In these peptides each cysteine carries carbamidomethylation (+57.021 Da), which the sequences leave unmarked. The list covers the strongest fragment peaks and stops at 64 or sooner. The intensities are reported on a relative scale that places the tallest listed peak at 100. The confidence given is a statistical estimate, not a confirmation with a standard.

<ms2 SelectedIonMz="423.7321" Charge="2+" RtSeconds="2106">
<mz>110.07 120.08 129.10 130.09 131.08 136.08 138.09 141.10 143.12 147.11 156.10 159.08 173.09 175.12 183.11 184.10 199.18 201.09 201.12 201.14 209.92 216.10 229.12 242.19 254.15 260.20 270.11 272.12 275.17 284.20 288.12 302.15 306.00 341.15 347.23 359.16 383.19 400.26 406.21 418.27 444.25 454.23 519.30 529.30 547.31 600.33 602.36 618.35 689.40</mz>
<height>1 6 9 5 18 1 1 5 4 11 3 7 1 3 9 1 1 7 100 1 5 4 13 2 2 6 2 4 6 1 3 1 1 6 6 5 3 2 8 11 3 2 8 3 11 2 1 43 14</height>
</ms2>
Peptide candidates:
* DLAEASLK (prob. 0.99)
Mods: none | Molecular formula: C36H63N9O14 | Monoisotopic mass: 845.4494 Da | Error: +0.2 ppm | Backbone bonds with an ion: 6 of 7
Fragment assignments: 129.10 (y1-18), 130.09 (y1-17), 131.08 (int. AS-28), 147.11 (y1), 159.08 (int. AS), 173.09 (int. AE-28), 201.09 (int. AE), 201.12 (a2), 229.12 (b2), 242.19 (y2-18), 260.20 (y2), 270.11 (int. EAS-18), 272.12 (int. AEA), 288.12 (int. EAS), 347.23 (y3), 359.16 (int. AEAS), 400.26 (y4-18), 418.27 (y4), 529.30 (y5-18), 547.31 (y5), 600.33 (y6-18), 618.35 (y6)

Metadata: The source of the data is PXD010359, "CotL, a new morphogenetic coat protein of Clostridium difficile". This sample is of Clostridioides difficile 630 origin. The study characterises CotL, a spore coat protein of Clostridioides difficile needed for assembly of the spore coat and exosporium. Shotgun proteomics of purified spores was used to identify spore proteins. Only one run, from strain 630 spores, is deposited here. Sample details: strain: 630; material: spores; extract: total spore proteins, urea 8 M. The proteins underwent trypsin digestion. Acquisition details: instrument Q Exactive HF, fragmentation HCD.